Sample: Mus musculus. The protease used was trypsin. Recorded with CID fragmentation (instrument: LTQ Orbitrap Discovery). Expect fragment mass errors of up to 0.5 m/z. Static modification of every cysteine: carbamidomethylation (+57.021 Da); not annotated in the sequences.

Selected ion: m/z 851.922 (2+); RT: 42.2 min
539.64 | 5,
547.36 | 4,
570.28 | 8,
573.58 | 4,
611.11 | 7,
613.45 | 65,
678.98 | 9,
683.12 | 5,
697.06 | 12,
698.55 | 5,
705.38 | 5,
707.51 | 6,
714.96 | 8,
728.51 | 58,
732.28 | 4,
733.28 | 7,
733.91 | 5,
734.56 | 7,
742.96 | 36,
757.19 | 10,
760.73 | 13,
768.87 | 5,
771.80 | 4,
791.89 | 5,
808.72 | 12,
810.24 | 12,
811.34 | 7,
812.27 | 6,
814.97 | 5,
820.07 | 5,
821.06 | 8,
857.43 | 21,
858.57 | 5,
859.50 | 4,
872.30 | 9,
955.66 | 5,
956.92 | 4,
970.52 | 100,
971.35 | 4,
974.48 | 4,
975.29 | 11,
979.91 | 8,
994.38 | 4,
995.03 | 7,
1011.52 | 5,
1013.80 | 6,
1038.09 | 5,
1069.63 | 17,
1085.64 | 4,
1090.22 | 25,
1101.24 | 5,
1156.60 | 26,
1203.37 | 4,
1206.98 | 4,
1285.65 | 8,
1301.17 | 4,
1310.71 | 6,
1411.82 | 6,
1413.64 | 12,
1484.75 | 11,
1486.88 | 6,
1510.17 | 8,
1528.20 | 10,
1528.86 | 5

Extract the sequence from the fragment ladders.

Neutral precursor mass: 1701.829 Da, from m/z 851.922 at charge 2+.

The y series is read from the C-terminus and starts from water plus a proton (19.018):
y(n) 613.45: +594.43 = a gap (residues unknown)
y(n) 728.51: +115.06 = D
y(n) 857.43: +128.92 = E
y(n) 970.52: +113.09 = L/I
y(n) 1069.63: +99.11 = V
y(n) 1156.60: +86.97 = S
y(n) 1285.65: +129.05 = E
y(n) 1413.64: +127.99 = K/Q
y(n) 1484.75: +71.11 = A
Delta mass, final y ion to intact peptide (MH+): 218.09 = a gap consistent with A + F, or A + M(+15.99), or M + S

b-ion ladder, read starting at the N-terminus, from a single proton (1.007):
b(n) 733.28: +732.27 = a gap (residues unknown)
b(n) 975.29: +242.01 = a gap consistent with E + L/I, or K/Q + N

These singly charged ions give only part of the sequence: [218.09]A(K/Q)ESVLED[594.43]. Read L as L or I.

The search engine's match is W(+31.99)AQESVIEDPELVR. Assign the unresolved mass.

218.09 Da is W(+31.99), whose residues add up to 218.069.
594.43 Da is PELVR, whose residues add up to 594.349.
Calculated mass 1701.821 Da; observed 1701.829 Da.

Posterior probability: 90%
Ions assigned: y5 at 613.45, y6 +D at 728.51, y7 +E at 857.43, y8 +I at 970.52, y9 +V at 1069.63, y10 +S at 1156.60, y11 +E at 1285.65, y12 +Q at 1413.64, y12++ at 707.51, y13 +A at 1484.75, y13++ at 742.96, b6 at 733.28, b8 +IE at 975.29, a6 at 705.38, y7 M+1 at 858.57, y8 M+1 at 971.35